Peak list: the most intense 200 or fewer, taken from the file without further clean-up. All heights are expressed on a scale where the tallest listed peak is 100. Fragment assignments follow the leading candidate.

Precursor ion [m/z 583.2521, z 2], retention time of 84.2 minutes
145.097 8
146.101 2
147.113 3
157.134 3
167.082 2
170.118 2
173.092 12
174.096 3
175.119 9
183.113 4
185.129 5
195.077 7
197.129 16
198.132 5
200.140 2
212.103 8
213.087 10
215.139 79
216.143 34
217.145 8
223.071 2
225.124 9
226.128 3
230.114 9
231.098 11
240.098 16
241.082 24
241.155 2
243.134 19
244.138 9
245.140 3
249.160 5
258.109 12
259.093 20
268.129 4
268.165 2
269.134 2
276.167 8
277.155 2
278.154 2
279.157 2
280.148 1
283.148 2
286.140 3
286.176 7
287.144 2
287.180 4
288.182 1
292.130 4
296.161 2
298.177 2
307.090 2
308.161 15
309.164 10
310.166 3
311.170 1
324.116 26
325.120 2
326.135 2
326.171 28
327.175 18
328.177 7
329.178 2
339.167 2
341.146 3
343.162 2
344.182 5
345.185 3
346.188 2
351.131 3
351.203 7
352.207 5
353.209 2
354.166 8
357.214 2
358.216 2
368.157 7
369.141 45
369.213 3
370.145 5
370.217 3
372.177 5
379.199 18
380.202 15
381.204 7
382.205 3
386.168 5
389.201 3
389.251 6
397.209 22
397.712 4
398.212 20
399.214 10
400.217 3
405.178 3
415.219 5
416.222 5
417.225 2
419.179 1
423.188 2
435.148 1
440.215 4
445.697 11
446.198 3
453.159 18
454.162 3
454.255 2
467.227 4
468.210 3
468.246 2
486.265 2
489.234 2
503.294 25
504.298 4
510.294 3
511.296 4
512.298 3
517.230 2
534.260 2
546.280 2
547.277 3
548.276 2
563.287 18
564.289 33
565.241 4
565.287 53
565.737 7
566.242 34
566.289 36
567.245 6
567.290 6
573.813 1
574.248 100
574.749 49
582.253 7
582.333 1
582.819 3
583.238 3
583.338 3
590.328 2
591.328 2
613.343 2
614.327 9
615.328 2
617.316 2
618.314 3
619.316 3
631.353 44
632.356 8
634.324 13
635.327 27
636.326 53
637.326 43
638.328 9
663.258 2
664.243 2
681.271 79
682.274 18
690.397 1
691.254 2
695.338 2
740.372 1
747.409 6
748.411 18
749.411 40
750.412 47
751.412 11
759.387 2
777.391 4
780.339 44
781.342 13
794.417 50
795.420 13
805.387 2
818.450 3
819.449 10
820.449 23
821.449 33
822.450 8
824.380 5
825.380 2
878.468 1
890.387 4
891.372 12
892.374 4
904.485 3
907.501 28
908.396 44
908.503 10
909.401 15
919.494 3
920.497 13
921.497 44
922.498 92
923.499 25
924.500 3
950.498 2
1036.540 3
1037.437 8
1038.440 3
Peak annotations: 175.12 is y1 +R, 324.12 is y2 +C[+45.9877], 453.16 is y3 +E, 566.24 is y4 +L, 681.27 is y5 +D, 780.34 is y6 +V, 908.40 is y7 +Q, 1037.44 is y8 +E, 258.11 is b2 +QE, 386.17 is b3 +Q, 307.09 is y2-17, 435.15 is y3-18, 663.26 is y5-18, 664.24 is y5-17, 890.39 is y7-18, 891.37 is y7-17, 445.70 is y7-18^2+, 240.10 is b2-18, 241.08 is b2-17, 368.16 is b3-18, 369.14 is b3-17, 467.23 is b4-18, 468.21 is b4-17, 695.34 is b6-18, 824.38 is b7-18, 230.11 is a2, 574.25 is parent-18^2+, 343.16 is QVD internal, 325.12 is y2 M+1, 370.15 is b3-17 M+1, 446.20 is y7-18^2+ M+1, 454.16 is y3 M+1, 567.25 is y4 M+1, 574.75 is parent-18^2+ M+1, 682.27 is y5 M+1, 781.34 is y6 M+1, 825.38 is b7-18 M+1, 892.37 is y7-17 M+1, 909.40 is y7 M+1, 1038.44 is y8 M+1
First choice: QEQVDLEC[+45.9877]R (very high)
Mods: methylthio (MMTS) blocking on C8
Calculated mass: 1164.4903 Da
Share of listed intensity explained: 29%
Bond coverage: 8 of 8
Source protein: Nuclear receptor corepressor 1 (Ncor1, Q60974)
Protein's organism: Mus musculus
Neutral mass: 1164.490 Da

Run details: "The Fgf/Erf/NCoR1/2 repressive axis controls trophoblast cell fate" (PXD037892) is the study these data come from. Species of origin: Mus musculus. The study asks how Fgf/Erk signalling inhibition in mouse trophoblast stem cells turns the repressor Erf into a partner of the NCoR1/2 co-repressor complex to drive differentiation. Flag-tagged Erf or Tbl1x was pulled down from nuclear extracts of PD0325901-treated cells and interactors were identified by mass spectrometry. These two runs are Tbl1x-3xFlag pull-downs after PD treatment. Sample conditions: strain: TSGFP trophoblast stem cell line; material: trophoblast stem cells; genotype: Tbl1x-3xFlag overexpression; treatment: PD0325901; dose: 3 µM; extract: anti-FLAG co-immunoprecipitation of nuclear extract, on-bead digest; method: Orbitrap Fusion Lumos. Protease: trypsin. Peptides were fragmented with HCD.